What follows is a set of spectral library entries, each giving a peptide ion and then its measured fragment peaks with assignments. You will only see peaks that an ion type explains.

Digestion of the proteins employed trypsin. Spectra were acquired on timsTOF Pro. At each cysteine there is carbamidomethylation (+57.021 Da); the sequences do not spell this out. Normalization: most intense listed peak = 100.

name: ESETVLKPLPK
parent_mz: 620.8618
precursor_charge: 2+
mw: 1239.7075
244.163   29 y2
308.195   10 int(PLP)
328.111   7 b3-H2O
357.248   8 y3
429.160   21 b4-H2O
454.301   45 y4
528.231   8 b5-H2O
546.238   7 b5
582.393   54 y5
641.311   28 b6-H2O
695.479   100 y6
794.552   21 y7
866.448   11 b8-H2O
895.588   26 y8
997.563   19 b9
1240.712   28 precursor
Assignment confidence: 0.99

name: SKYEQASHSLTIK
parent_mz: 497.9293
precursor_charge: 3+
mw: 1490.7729
457.213   20 b8-H2O^2
483.769   18 y9-H2O^2
484.263   21 y9-NH3^2
500.726   23 b9-H2O^2
508.236   49 b4
548.284   27 y10-H2O^2
561.361   33 y5
698.416   35 y6
767.443   33 y7-H2O
785.446   100 y7
838.473   32 y8-H2O
856.484   26 y8
967.525   23 y9-NH3
984.543   21 y9
985.544   26 y9 isotope
1018.456   63 b9
Assignment confidence: 0.99

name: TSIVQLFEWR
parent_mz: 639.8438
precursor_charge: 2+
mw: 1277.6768
284.158   11 b3-H2O
302.169   5 b3
344.167   3 y2-NH3
361.192   10 y2
463.192   3 int(FEW)
472.229   3 y3-H2O
473.216   3 y3-NH3
490.238   14 y3
637.305   58 y4
750.390   46 y5
878.447   100 y6
977.517   83 y7
1090.593   12 y8
Assignment confidence: 0.99